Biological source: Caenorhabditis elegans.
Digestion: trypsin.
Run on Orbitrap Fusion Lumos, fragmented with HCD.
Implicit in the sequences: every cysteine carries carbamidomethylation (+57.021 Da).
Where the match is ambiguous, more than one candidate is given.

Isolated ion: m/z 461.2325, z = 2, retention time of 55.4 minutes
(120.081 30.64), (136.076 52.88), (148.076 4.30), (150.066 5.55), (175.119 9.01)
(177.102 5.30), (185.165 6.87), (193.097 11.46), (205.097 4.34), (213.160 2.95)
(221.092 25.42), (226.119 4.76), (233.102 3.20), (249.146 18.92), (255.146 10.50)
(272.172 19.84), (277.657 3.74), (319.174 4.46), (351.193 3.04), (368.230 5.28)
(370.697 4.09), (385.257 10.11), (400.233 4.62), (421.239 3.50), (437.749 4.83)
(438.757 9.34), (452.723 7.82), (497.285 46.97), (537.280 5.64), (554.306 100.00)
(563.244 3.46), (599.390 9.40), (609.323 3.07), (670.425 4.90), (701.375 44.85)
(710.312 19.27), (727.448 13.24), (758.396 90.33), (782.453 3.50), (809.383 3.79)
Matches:
  YGFGPQPR (confidence 0.99)
Formula: C43H60N12O11 | Theoretical neutral mass: 920.4505 Da | Mass error: -0.0 ppm | Share of listed intensity explained: 80% | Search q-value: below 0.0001 | Protein's organism: Caenorhabditis elegans | Precursor neutral mass: 920.450 Da
Peak annotations:
ion	m/z
immonium F	120.081
immonium Y	136.076
y1	175.119
int. GF-CO	177.102
a2	193.097
int. GF	205.097
b2	221.092
int. PQ	226.119
y4++	249.146
y2-NH3	255.146
y2	272.172
y5++	277.657
y6++	351.193
y3	400.233
prec-NH3++	452.723
y4	497.285
y5-NH3	537.280
y5	554.306
y6	701.375
y7	758.396
Apparently also in the isolation window: IVFEDGSR, 2+, precursor 461.73. Ions: b2 213.160, y3 319.174, y5 563.244, y6 710.312, y7 809.383